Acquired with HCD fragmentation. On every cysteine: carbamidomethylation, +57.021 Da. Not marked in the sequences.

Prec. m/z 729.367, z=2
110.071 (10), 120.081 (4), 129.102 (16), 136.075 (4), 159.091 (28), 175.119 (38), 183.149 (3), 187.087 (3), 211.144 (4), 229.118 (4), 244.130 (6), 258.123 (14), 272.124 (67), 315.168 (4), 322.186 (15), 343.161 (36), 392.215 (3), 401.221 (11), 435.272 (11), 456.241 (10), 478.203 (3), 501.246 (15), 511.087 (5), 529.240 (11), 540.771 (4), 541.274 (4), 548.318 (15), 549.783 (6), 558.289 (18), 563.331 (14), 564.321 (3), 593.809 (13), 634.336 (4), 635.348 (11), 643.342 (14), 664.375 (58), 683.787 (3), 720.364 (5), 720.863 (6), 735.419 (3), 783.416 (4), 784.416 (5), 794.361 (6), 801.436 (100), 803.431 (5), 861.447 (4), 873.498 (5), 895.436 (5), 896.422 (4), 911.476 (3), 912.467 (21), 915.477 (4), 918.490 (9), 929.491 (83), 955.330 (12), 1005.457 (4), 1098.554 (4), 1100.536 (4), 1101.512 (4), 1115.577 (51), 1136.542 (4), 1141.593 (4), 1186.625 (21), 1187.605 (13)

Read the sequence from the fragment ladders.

Precursor at m/z 729.367 and 2+, hence neutral mass 1456.719 Da.

With water plus a proton (19.018) as the starting point, the y ladder from the C-terminus reads:
y1 175.119: +156.101 = R
y2 322.186: +147.067 = F
y3 435.272: +113.086 = L/I
y4 563.331: +128.059 = Q
y5 664.375: +101.044 = T
y6 801.436: +137.061 = H
y7 929.491: +128.055 = Q
y8 1115.577: +186.086 = W
y9 1186.625: +71.048 = A
Delta mass, final y ion to intact peptide (MH+): 271.10 = a gap, not read here

b series from the N-terminal end, starting value H+ (1.007):
b ion 272.124: +271.117 = a gap consistent with D + R
b ion 343.161: +71.037 = A
b ion 529.240: +186.079 = W
b ion 794.361: +265.121 = a gap consistent with H + Q
b ion 1136.542: +342.181 = a gap consistent with R + W
From the final b ion to the whole peptide (MH+ minus water): 303.17 = a gap consistent with F + R

From these steps alone: {271.117}AWQHTQLFR. Each L may be isoleucine.

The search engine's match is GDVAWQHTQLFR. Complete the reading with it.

271.117 Da is GDV, whose residues add up to 271.117.
The peptide's calculated mass is 1456.721 Da.

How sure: 0.99
Peak assignments: H immonium at 110.07 | F immonium at 120.08 | W immonium at 159.09 | y1 at 175.12 | a3 at 244.13 | int(AW) at 258.12 | b3 at 272.12 | a4 at 315.17 | y2 at 322.19 | b4 at 343.16 | y6-H2O^2 at 392.22 | y6^2 at 401.22 | y3 at 435.27 | y7-H2O^2 at 456.24 | a5 at 501.25 | b5 at 529.24 | y8-NH3^2 at 549.78 | y8^2 at 558.29 | y4 at 563.33 | y9^2 at 593.81 | y10-H2O^2 at 634.34 | y10^2 at 643.34 | y5 at 664.38 | parent-H2O^2 at 720.36 | parent-NH3^2 at 720.86 | y6-H2O at 783.42 | y6-NH3 at 784.42 | b7 at 794.36 | y6 at 801.44 | y7-H2O at 911.48 | y7-NH3 at 912.47 | y7 at 929.49 | b9-H2O at 1005.46 | y8-NH3 at 1098.55 | y8 at 1115.58 | b10 at 1136.54 | y9 at 1186.63